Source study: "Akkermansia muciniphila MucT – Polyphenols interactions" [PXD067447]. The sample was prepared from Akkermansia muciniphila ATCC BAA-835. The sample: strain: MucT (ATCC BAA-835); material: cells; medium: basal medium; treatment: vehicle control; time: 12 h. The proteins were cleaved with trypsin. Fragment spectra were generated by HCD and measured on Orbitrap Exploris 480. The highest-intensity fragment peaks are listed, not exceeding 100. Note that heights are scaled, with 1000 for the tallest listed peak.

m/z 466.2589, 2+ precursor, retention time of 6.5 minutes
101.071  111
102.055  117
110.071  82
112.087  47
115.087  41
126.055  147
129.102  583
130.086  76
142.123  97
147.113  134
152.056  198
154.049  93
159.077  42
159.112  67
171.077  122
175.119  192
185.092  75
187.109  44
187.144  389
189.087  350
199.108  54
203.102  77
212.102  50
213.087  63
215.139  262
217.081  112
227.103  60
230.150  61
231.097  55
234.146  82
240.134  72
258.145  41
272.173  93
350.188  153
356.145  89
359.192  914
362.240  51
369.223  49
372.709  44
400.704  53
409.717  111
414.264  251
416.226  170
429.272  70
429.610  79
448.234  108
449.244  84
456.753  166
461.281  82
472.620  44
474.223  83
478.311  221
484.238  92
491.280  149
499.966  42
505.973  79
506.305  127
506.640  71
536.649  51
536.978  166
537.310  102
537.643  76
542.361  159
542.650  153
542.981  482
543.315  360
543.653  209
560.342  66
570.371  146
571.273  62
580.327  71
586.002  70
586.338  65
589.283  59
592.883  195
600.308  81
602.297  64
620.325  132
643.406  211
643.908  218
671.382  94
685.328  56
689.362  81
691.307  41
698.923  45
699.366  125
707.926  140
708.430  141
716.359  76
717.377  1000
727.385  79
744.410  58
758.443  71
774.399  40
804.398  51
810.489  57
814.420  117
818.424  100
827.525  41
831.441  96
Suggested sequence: ITPEEKSK
Match confidence: 0.99
Mods: none | Monoisotopic mass: 930.5022 Da | Precursor mass error: +1.1 ppm | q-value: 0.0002 | Protein: Small ribosomal subunit protein uS12 (rpsL, B2UMU4) | Protein positions: 13-20 | Taxon: Akkermansia muciniphila | Precursor neutral mass: 930.503 Da
Assigned peaks: immonium E at 102.055; y1-H2O at 129.102; y1-NH3 at 130.086; y1 at 147.113; a2 at 187.144; b2 at 215.139; y2 at 234.146; y6-H2O^2 at 350.188; int. PEE at 356.145; y6^2 at 359.192; y3 at 362.240; y7^2 at 409.717; int. EEKS at 474.223; int. PEEK at 484.238; y4 at 491.280; int. PEEKS at 571.273; y5 at 620.325; y6-H2O at 699.366; y6 at 717.377; y7 at 818.424